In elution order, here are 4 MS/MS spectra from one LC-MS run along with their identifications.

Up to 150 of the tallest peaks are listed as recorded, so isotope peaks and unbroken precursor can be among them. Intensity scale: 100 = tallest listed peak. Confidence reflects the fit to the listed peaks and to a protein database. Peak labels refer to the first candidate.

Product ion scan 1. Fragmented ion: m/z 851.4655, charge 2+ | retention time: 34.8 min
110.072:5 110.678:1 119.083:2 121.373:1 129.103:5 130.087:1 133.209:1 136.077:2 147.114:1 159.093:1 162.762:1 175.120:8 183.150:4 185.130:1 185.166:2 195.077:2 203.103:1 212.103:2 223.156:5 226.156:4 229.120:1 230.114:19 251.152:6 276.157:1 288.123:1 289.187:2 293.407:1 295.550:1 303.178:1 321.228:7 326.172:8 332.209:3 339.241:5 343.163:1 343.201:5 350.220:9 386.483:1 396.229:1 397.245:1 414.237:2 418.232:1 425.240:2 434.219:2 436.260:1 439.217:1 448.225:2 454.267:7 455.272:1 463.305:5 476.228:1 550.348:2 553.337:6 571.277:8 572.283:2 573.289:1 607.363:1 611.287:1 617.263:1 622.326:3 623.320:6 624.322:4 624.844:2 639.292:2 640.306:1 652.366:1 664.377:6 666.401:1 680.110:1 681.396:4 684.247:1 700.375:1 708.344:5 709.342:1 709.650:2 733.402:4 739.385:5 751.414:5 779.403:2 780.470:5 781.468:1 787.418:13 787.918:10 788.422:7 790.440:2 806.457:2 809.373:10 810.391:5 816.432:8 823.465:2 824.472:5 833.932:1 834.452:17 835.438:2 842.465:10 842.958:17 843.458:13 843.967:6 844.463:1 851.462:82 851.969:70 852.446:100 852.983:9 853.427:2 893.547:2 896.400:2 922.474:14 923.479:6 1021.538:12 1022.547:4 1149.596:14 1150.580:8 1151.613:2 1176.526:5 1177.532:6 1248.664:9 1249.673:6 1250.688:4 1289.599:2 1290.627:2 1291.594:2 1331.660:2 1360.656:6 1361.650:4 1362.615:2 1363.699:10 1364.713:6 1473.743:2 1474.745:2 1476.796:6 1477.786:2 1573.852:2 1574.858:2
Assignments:
y1+ 175.120
y2+ 303.178
y3+ 434.219
y4+ 571.277
y5+ 708.344
y6+ 809.373
y7+ 922.474
y8+ 1021.538
y9+ 1149.596
y10+ 1248.664
y10++ 624.844
y11+ 1363.699
y12+ 1476.796
y13+ 1573.852
y13++ 787.418
b2+ 226.156
b3+ 339.241
b4+ 454.267
b5+ 553.337
b6+ 681.396
b7+ 780.470
b8+ 893.547
b12++ 700.375
b3-H2O+ 321.228
b4-H2O+ 436.260
b6-NH3+ 664.377
prec-H2O++ 842.465
prec-NH3++ 842.958
prec++ 851.462
ID internal 229.120
PID internal 326.172
DVQ internal 343.163
PIDV internal 425.240
PIDVQV internal 652.366
Imm-H 110.072
b4+ isotope 455.272
y4+ isotope 572.283
y4+ 2nd isotope 573.289
y5+ isotope 709.342
b7+ isotope 781.468
y13++ isotope 787.918
y13++ 2nd isotope 788.422
prec-NH3++ isotope 843.458
prec++ isotope 851.969
y7+ isotope 923.479
y8+ isotope 1022.547
y10+ isotope 1249.673
y11+ isotope 1364.713
y13+ isotope 1574.858
Sequence: KPIDVQVITHHMQR
Conf.: 99%
Calculated mass: 1700.9144 Da
Mass error: +1.2 ppm
Cleavages seen: 13 of 13
Order not shown by the fragments: none

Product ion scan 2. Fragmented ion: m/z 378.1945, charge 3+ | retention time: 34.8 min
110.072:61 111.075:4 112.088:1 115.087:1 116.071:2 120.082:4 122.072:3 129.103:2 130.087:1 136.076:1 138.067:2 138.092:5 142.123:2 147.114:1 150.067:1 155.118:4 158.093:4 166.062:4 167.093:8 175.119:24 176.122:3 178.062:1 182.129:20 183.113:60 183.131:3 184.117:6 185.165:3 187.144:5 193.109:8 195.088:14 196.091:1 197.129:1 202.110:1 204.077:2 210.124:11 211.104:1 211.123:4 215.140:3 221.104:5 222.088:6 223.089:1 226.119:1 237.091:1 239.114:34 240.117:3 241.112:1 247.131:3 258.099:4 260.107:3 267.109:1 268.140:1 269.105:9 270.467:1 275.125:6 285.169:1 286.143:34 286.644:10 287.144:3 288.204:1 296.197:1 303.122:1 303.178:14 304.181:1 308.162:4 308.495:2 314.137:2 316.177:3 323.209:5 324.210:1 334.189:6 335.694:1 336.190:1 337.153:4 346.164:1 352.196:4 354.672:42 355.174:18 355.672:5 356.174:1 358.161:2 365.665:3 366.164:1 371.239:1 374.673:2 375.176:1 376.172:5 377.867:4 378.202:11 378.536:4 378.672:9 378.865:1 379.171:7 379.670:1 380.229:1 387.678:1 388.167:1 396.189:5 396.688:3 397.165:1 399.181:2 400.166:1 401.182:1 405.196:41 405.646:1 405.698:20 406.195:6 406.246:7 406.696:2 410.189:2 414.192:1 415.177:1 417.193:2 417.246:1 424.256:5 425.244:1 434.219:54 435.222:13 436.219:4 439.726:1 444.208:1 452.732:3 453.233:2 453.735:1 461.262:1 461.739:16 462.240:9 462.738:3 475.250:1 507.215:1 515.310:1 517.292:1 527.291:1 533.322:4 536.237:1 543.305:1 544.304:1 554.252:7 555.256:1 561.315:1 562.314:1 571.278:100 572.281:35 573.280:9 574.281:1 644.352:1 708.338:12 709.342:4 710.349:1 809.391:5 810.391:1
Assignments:
y1+ 175.119
y2+ 303.178
y3+ 434.219
y4+ 571.278
y4++ 286.143
y5+ 708.338
y5++ 354.672
y6+ 809.391
y6++ 405.196
y6+++ 270.467
y7++ 461.739
y7+++ 308.162
b4+ 425.244
y1-NH3+ 158.093
y2-H2O+ 285.169
y3-NH3+ 417.193
y4-NH3+ 554.252
y6-H2O++ 396.189
y7-H2O++ 452.732
a2+ 183.113
a3+ 296.197
IT-CO internal 187.144
IT-H2O internal 197.129
IT internal 215.140
TH-H2O internal 221.104
TH internal 239.114
HM-CO internal 241.112
HH-CO internal 247.131
MQ internal 260.107
HM internal 269.105
HH internal 275.125
ITH-H2O internal 334.189
ITH internal 352.196
THH-H2O internal 358.161
THH internal 376.172
HMQ internal 397.165
THHM internal 507.215
Imm-H 110.072
Imm-R-NH3 112.088
Imm-H isotope 111.075
y1+ isotope 176.122
a2+ isotope 184.117
TH internal isotope 240.117
y4++ isotope 286.644
y4++ 2nd isotope 287.144
y2+ isotope 304.181
y7+++ isotope 308.495
y5++ isotope 355.174
y5++ 2nd isotope 355.672
y5++ 3rd isotope 356.174
y6-H2O++ isotope 396.688
y6++ isotope 405.698
y6++ 2nd isotope 406.195
y6++ 3rd isotope 406.696
y3+ isotope 435.222
y7-H2O++ isotope 453.233
y7-H2O++ 2nd isotope 453.735
y7++ isotope 462.240
y7++ 2nd isotope 462.738
y4-NH3+ isotope 555.256
y4+ isotope 572.281
y4+ 2nd isotope 573.280
y4+ 3rd isotope 574.281
y5+ isotope 709.342
y5+ 2nd isotope 710.349
y6+ isotope 810.391
Sequence: (pyro)-QVITHHMQR
Conf.: 99%
Calculated mass: 1131.5607 Da
Mass error: +0.8 ppm
Cleavages seen: 7 of 8
Order not shown by the fragments: Q1-V2

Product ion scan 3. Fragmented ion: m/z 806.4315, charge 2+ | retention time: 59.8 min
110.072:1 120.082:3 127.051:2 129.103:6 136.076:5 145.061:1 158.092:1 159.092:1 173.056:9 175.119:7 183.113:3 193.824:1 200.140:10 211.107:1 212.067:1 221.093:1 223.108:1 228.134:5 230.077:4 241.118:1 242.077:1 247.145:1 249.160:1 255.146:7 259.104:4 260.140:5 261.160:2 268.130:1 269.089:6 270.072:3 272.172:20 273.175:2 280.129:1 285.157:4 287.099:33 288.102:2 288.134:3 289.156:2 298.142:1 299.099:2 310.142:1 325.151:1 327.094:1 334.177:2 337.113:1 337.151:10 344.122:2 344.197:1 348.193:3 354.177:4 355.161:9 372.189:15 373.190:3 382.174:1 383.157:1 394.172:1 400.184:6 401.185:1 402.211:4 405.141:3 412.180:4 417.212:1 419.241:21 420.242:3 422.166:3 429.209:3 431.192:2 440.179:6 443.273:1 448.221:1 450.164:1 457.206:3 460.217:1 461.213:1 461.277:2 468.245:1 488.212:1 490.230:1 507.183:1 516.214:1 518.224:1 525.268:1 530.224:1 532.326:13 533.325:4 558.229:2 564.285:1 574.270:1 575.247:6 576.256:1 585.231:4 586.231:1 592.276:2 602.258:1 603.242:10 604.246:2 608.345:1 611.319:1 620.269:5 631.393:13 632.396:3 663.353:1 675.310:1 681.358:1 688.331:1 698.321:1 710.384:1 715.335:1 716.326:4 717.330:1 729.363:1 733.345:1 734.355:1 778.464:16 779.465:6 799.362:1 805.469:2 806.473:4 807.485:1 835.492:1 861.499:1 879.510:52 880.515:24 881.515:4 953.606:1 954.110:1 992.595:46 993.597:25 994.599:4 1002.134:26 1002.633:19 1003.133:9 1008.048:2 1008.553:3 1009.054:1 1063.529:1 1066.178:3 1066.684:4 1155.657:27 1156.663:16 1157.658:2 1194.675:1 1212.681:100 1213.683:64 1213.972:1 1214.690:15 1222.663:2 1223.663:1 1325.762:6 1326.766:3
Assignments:
y1+ 175.119
y2+ 272.172
y3+ 419.241
y4+ 532.326
y5+ 631.393
y6+ 778.464
y7+ 879.510
y8+ 992.595
y9+ 1155.657
y10+ 1212.681
y11+ 1325.762
b2+ 173.056
b3+ 287.099
b4+ 400.184
b5+ 457.206
b6+ 620.269
y1-NH3+ 158.092
y2-NH3+ 255.146
y3-NH3+ 402.211
y7-H2O+ 861.499
y10-H2O+ 1194.675
b3-H2O+ 269.089
b3-NH3+ 270.072
b4-H2O+ 382.174
b4-NH3+ 383.157
b5-NH3+ 440.179
b6-H2O+ 602.258
b6-NH3+ 603.242
b7-H2O+ 715.335
b7-NH3+ 716.326
a2+ 145.061
a3+ 259.104
a4+ 372.189
a5+ 429.209
a6+ 592.276
NI-CO internal 200.140
GY internal 221.093
NI internal 228.134
DN internal 230.077
FV internal 247.145
LF internal 261.160
NIG internal 285.157
IGY internal 334.177
TFV internal 348.193
NIGY internal 448.221
ITFV internal 461.277
YITF internal 525.268
Imm-F 120.082
Imm-Y 136.076
y2+ isotope 273.175
b3+ isotope 288.102
a4+ isotope 373.190
b4+ isotope 401.185
y3+ isotope 420.242
y4+ isotope 533.325
b6-NH3+ isotope 604.246
y5+ isotope 632.396
b7-NH3+ isotope 717.330
y6+ isotope 779.465
y7+ isotope 880.515
y7+ 2nd isotope 881.515
y8+ isotope 993.597
y8+ 2nd isotope 994.599
y9+ isotope 1156.663
y9+ 2nd isotope 1157.658
y10+ isotope 1213.683
y10+ 2nd isotope 1214.690
y11+ isotope 1326.766
Sequence: GDNIGYITFVLFPR
Conf.: 99%
Calculated mass: 1610.8457 Da
Mass error: +1.7 ppm
Cleavages seen: 12 of 13
Order not shown by the fragments: G1-D2

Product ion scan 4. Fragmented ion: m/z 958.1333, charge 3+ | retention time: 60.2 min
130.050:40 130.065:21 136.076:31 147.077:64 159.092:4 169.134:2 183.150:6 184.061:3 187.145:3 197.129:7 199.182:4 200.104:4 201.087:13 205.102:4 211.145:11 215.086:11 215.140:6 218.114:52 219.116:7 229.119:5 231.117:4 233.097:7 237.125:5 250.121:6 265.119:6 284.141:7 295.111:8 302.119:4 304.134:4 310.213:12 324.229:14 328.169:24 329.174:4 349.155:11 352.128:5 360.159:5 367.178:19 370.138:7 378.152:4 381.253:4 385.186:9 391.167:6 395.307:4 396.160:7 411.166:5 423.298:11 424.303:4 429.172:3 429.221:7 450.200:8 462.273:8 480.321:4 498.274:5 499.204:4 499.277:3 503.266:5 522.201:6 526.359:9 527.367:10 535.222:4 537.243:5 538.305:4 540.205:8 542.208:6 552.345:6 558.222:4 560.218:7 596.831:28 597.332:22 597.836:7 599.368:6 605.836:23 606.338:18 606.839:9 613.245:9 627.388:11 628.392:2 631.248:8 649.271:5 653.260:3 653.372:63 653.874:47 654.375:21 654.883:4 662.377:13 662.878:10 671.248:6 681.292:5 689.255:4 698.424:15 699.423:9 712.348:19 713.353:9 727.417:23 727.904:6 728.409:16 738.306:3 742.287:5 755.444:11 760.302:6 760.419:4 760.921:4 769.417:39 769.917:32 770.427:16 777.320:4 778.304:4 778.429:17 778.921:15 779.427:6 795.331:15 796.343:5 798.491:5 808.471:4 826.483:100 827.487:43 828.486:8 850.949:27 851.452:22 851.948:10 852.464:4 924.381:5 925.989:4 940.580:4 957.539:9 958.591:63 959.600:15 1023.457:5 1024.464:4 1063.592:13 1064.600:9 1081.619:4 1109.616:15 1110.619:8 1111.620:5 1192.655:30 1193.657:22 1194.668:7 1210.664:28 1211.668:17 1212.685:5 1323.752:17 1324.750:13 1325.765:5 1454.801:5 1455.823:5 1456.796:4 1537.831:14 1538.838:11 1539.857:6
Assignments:
y1+ 147.077
y2+ 218.114
y3+ 349.155
y4+ 450.200
y7+ 681.292
y8+ 738.306
y9+ 795.331
y10+ 924.381
b2+ 197.129
b3+ 310.213
b4+ 423.298
b5+ 480.321
b6+ 627.388
b7+ 698.424
b8+ 755.444
b9+ 826.483
b11+ 1109.616
b12+ 1210.664
b13+ 1323.752
b14+ 1454.801
y1-NH3+ 130.050
y2-H2O+ 200.104
y2-NH3+ 201.087
y9-H2O+ 777.320
y9-NH3+ 778.304
b9-H2O+ 808.471
b12-H2O+ 1192.655
b15-H2O+ 1537.831
a2+ 169.134
a9+ 798.491
a11+ 1081.619
PL-CO internal 183.150
TL-CO internal 187.145
MT-CO internal 205.102
PL internal 211.145
MT-H2O internal 215.086
TL internal 215.140
VE internal 229.119
MV internal 231.117
MT internal 233.097
TY-CO internal 237.125
TY internal 265.119
PW internal 284.141
YM internal 295.111
TMA internal 304.134
PLI internal 324.229
MVE internal 360.159
PWT-H2O internal 367.178
MTY-H2O internal 378.152
PLIG internal 381.253
PWT internal 385.186
STMA internal 391.167
MTY internal 396.160
PWTL internal 498.274
Imm-Y 136.076
Imm-W 159.092
y2+ isotope 219.116
b4+ isotope 424.303
b6+ isotope 628.392
b7+ isotope 699.423
b9+ isotope 827.487
b9+ 2nd isotope 828.486
b11+ isotope 1110.619
b11+ 2nd isotope 1111.620
b12-H2O+ isotope 1193.657
b12-H2O+ 2nd isotope 1194.668
b12+ isotope 1211.668
b13+ isotope 1324.750
b13+ 2nd isotope 1325.765
b15-H2O+ isotope 1538.838
Sequence: VPLIGFAGAPWTLMTYMVEGGGSSTMAQ
Conf.: 99%
Calculated mass: 2871.3645 Da
Mass error: +4.7 ppm
Cleavages seen: 20 of 27
Order not shown by the fragments: V1-P2, P10-W11, T15-V18, G22-S24

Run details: Source organism: Homo sapiens. Fragmentation: HCD.